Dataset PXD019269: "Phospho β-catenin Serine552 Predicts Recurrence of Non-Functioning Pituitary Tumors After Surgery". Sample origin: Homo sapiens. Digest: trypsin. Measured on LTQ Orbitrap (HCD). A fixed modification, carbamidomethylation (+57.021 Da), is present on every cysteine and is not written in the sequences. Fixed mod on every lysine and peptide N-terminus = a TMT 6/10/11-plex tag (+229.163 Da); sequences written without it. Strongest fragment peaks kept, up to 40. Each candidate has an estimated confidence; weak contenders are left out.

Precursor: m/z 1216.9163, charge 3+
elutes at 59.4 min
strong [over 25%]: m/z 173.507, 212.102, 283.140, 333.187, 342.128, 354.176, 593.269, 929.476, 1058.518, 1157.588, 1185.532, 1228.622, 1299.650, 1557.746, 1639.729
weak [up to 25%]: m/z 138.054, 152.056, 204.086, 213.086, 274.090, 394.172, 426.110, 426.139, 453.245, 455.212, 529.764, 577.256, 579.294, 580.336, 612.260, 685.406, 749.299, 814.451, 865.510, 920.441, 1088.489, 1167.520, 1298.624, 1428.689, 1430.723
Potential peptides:
* GLGIDEDEVAAEEPNAAVPDEIPPLEGDEDASR [99%]
Theoretical neutral mass: 3647.7165 Da
Mass error: +2.9 ppm
Matched intensity: 78%
Bond coverage: 16 of 32
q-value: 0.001
Protein: Heat shock protein HSP 90-beta (HSP90AB1, P08238)
Protein's organism: Homo sapiens
Residues whose order the peaks leave open: G1-D5, P14-V18, P19-E21, P24-E26, G27-D28, E29-D30, A31-R33
Ion assignments: [(333.187, "y3 +ASR"), (577.256, "y5 +ED"), (749.299, "y7 +GD"), (1088.489, "y10 +PLE"), (1185.532, "y11 +P"), (593.269, "y11++"), (1298.624, "y12 +I"), (1639.729, "y15 +PDE"), (685.406, "b5"), (814.451, "b6 +E"), (929.476, "b7 +D"), (1058.518, "b8 +E"), (1157.588, "b9 +V"), (1228.622, "b10 +A"), (1299.650, "b11 +A"), (1428.689, "b12 +E"), (1557.746, "b13 +E"), (1167.520, "y11-H2O"), (212.102, "PN internal"), (213.086, "PD internal"), (283.140, "PNA internal"), (342.128, "PDE internal"), (354.176, "PNAA internal"), (453.245, "PNAAV internal"), (455.212, "PDEI internal")]